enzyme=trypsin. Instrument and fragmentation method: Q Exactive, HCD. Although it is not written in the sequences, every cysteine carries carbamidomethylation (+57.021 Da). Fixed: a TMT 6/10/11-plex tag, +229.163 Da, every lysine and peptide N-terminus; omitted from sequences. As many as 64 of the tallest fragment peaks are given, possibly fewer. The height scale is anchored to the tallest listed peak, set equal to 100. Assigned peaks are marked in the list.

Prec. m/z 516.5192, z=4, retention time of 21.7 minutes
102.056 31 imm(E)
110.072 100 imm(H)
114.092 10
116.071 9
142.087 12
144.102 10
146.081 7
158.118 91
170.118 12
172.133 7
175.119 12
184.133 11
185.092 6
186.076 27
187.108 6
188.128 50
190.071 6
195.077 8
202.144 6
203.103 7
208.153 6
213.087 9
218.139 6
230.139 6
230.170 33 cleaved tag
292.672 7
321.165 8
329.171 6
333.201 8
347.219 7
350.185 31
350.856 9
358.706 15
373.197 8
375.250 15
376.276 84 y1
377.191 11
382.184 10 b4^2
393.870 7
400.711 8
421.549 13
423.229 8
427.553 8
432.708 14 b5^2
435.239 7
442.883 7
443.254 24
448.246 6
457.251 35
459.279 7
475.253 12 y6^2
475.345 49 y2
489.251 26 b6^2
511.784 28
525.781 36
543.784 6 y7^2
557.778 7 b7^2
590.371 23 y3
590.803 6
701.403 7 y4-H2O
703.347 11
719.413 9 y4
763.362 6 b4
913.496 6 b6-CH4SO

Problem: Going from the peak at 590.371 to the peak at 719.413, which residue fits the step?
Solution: The gap amounts to 129.042; the matching residue is glutamate (E) at residue mass 129.043.

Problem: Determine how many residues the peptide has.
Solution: Length: 13 residues.

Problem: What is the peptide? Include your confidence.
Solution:
#1 M[Oxidation]RDDTLHETEDVK	very high, 99%